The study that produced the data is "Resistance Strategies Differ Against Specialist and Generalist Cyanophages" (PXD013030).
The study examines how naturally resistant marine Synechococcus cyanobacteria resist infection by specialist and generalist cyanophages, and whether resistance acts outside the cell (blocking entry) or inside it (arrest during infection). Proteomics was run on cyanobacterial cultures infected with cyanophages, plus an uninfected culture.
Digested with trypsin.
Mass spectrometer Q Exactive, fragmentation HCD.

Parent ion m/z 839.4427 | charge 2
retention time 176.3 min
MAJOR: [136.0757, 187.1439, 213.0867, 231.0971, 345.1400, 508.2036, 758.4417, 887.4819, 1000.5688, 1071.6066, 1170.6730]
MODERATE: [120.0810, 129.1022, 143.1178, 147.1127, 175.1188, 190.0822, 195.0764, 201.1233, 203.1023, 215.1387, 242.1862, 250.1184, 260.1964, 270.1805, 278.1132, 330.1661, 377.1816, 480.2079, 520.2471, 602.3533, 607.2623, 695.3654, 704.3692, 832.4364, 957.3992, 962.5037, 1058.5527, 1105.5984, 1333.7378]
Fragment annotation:
147.11,y1 +K
260.20,y2 +I
602.35,y5 +NLD
758.44,y7 +GV
887.48,y8 +E
1000.57,y9 +L
1071.61,y10 +A
1170.67,y11 +V
1333.74,y12 +Y
231.10,b2 +TE
345.14,b3 +N
508.20,b4 +Y
129.10,y1-H2O
242.19,y2-H2O
213.09,b2-H2O
203.10,a2
480.21,a4
250.12,internal NY-CO
278.11,internal NY
377.18,internal NYV
136.08,immonium Y
Peptide call: TENYVALEGVNLDIK
How sure: very likely, 90%
Mods: none
Formula: C74H120N18O26
Backbone bonds with an ion: 10 of 14
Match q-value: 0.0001
Precursor neutral mass: 1676.871 Da
Order taken from the database: T1-E2, G9-V10, N11-D13